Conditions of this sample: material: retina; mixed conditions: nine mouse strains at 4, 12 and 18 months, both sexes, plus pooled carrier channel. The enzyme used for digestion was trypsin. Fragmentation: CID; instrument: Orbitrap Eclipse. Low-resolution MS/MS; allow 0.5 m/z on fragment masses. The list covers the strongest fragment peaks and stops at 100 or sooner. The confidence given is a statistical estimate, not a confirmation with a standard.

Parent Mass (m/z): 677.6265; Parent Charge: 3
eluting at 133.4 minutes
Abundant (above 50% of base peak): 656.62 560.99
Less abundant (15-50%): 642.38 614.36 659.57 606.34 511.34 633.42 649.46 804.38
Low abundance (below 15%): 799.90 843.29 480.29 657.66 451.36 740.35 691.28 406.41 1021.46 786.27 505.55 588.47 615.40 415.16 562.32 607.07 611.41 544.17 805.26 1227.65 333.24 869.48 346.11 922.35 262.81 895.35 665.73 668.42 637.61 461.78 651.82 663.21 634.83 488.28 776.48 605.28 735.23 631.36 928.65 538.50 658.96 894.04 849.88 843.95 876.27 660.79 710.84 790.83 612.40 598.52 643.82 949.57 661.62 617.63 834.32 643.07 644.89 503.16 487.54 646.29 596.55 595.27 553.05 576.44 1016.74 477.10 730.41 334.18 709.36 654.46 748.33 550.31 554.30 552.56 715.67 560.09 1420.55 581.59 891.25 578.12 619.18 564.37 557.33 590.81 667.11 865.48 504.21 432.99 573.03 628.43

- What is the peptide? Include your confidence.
  [+42.0106]-SDTSEEIPNFEEMFASR, near certain, 99%

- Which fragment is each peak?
  m/z 333.24: y(3)
m/z 346.11: b(3)
m/z 415.16: b(4)-H2O
m/z 451.36: b(8)++
m/z 480.29: y(4)
m/z 562.32: b(5)
m/z 611.41: y(5)
m/z 614.36: y(10)++
m/z 691.28: b(6)
m/z 710.84: b(12)++
m/z 740.35: y(6)
m/z 799.90: y(13)++
m/z 804.38: b(7)
m/z 805.26: b(7) isotope
m/z 843.29: y(14)++
m/z 849.88: b(14)++
m/z 869.48: y(7)
m/z 894.04: y(15)++
m/z 1227.65: y(10)

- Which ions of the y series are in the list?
  y3, y4, y5, y6, y7, y10, y13, y14 and y15.

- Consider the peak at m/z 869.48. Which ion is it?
  At m/z 869.48: y(7), corresponding to the last 7 residues (EEMFASR), charge 1+.

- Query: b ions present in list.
  b3, b5, b6, b7, b8, b12 and b14.